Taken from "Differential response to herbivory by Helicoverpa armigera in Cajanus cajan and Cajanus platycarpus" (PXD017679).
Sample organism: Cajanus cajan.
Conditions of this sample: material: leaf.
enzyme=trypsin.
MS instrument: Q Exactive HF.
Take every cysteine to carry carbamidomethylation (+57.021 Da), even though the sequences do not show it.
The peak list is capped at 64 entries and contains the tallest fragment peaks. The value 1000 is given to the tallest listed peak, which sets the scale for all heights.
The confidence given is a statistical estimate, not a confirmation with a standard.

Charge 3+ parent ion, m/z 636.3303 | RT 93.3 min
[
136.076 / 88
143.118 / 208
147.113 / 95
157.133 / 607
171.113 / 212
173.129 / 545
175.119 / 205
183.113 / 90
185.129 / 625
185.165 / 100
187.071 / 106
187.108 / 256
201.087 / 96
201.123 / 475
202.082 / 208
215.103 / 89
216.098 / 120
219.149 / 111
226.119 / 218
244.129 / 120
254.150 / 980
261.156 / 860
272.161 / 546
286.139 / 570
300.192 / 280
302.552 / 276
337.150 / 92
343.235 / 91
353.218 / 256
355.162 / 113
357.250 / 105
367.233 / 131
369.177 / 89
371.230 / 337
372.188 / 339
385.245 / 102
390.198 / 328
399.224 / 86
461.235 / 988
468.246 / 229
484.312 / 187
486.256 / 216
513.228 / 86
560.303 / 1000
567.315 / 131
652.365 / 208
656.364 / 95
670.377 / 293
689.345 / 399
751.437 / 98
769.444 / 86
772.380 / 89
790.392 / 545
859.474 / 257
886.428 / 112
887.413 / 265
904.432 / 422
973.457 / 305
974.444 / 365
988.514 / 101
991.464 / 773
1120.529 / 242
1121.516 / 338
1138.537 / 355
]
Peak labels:
y1 +K: 147.113
y2 +N: 261.156
y3 +E: 390.198
y4 +A: 461.235
y5 +V: 560.303
y6 +E: 689.345
y7 +T: 790.392
y8 +N: 904.432
y9 +S: 991.464
y10 +F: 1138.537
b2 +IA: 185.129
b3 +S: 272.161
b4 +L: 385.245
b5 +V: 484.312
b7 +AD: 670.377
b8 +V: 769.444
y2-NH3: 244.129
y3-H2O: 372.188
y7-H2O: 772.380
y8-H2O: 886.428
y8-NH3: 887.413
y9-H2O: 973.457
y9-NH3: 974.444
y10-H2O: 1120.529
y10-NH3: 1121.516
b3-H2O: 254.150
b4-H2O: 367.233
b7-H2O: 652.365
b8-H2O: 751.437
a2: 157.133
a4: 357.250
internal VA-CO: 143.118
internal VA: 171.113
internal SL-CO: 173.129
internal SL-H2O: 183.113
internal AD: 187.071
internal DV-CO: 187.108
internal AE: 201.087
internal SL: 201.123
internal SN: 202.082
internal DV: 215.103
internal NT: 216.098
internal VAD: 286.139
internal SLV: 300.192
internal ASLV: 371.230
internal LVAD: 399.224
Sequence: IASLVADVFSNTEVAENK
How sure: almost certain, 99%
Not ruled out: none close
Theoretical neutral mass: 1905.9684 Da | Intensity explained: 85% | Protein match: NAD(P)-binding domain-containing protein (KK1_033192, A0A151RRZ0) | Residues: 279-296 | Organism: Cajanus cajan | Observed mass: 1905.969 Da